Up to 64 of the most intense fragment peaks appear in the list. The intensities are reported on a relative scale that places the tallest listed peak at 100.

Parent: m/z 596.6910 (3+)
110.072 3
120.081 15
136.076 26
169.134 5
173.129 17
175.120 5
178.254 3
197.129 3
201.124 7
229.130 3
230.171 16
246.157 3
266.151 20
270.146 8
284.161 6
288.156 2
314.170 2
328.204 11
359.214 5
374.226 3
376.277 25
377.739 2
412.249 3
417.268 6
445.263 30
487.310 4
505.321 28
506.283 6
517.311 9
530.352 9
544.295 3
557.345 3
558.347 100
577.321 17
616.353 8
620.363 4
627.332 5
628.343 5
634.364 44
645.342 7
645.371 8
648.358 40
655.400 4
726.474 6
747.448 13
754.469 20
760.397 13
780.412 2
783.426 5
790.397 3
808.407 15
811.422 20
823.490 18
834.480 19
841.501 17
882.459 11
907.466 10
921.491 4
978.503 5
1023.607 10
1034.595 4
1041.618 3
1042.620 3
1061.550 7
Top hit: [TMT6plex]-SGALPVSLSIEEK[TMT6plex], confident, 99%
Chemical formula: C74[13C]8H140N16[15N]2O25
Theoretical neutral mass: 1787.0446 Da
Error: +3.7 ppm
Matched intensity: 62%
Bonds covered: 11 of 12
Protein's organism: Desulfitobacterium hafniense
Stretches of unproven order: S1-G2
Fragment assignments: 169.13 internal PV-CO, 173.13 internal SL-CO, 197.13 internal PV, 201.12 internal SL, 230.17 tag ion, 266.15 internal PVS-H2O, 270.15 internal SLS-H2O, 284.16 internal PVS, 288.16 internal SLS, 374.23 b2, 376.28 y1, 417.27 a3, 445.26 b3, 487.31 y2-H2O, 505.32 y2, 530.35 a4, 558.35 b4, 616.35 y3-H2O, 634.36 y3, 655.40 b5, 726.47 a6, 747.45 y4, 754.47 b6, 823.49 b7-H2O, 834.48 y5, 841.50 b7, 1023.61 b9-H2O, 1034.60 y7, 1041.62 b9, 1042.62 b9 iso1
Probable second peptide in the scan: [TMT6plex]-EFAAYAFDQASIAR, 3+, precursor 596.98. Ions: 175.12 y1, 246.16 y2, 506.28 b2, 517.31 y5, 577.32 b3, 645.37 y6, 648.36 b4, 760.40 y7, 811.42 b5, 882.46 b6, 907.47 y8, 978.50 y9

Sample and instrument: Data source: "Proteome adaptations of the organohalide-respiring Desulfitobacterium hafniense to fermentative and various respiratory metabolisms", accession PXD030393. Sample origin: Desulfitobacterium hafniense DCB-2. Experimental condition: strain: DCB-2; material: cells; extract: OFF-Gel peptide fraction; fraction: 01. Digested with trypsin. Which instrument and fragmentation? Orbitrap Fusion Lumos and HCD.